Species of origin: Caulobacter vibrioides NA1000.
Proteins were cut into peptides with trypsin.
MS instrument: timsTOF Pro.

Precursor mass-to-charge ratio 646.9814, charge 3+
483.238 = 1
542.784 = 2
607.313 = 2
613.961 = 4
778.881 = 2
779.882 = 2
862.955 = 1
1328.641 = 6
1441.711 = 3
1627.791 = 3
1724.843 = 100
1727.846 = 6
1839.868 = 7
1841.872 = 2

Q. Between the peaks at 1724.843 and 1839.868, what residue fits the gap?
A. The two peaks differ by 115.025; this matches aspartate (D), residue mass 115.027.

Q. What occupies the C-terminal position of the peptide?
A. Arginine, symbol R.

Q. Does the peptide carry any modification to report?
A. Modifications to report: none.

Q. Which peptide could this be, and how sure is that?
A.
#1 VDPADIDETPLRDETPR [almost certain, 99%]

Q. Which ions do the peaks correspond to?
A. 607.313 [y10++], 613.961 [y16+++], 778.881 [y13++], 1328.641 [y11+], 1627.791 [y14+], 1724.843 [y15+], 1839.868 [y16+]